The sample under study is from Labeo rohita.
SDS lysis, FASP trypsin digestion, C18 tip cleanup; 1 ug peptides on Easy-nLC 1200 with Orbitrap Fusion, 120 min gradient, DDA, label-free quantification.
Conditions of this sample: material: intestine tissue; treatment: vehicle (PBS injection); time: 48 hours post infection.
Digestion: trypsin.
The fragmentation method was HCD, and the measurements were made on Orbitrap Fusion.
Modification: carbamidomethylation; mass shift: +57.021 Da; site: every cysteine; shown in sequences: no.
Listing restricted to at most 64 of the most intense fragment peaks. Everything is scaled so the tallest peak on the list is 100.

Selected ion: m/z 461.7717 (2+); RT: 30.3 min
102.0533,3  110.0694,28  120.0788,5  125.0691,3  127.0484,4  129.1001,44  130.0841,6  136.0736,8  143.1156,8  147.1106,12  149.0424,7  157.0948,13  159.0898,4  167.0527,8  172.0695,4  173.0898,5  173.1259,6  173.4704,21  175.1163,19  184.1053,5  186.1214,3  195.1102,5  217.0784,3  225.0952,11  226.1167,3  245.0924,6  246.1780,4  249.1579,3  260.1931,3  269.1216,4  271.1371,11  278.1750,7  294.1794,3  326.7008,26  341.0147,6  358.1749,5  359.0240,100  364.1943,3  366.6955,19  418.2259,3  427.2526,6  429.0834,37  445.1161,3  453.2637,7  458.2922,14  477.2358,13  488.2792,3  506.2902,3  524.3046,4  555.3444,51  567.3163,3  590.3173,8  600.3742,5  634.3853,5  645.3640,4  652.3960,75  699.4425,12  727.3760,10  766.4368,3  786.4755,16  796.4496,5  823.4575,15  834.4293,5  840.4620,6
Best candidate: VGNPPPTLK
P(correct): 0.99
PTMs: none
Error: +0.5 ppm
Bond coverage: 7 of 8
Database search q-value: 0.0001
Measured neutral mass: 921.529 Da
Fragment ions:
147.1106  y1
260.1931  y2
458.2922  y4
555.3444  y5
278.1750  y5++
652.3960  y6
326.7008  y6++
766.4368  y7
823.4575  y8
157.0948  b2
271.1371  b3
130.0841  y1-NH3
634.3853  y6-H2O
129.1001  a2
269.1216  GNP internal
506.2902  PPPTL internal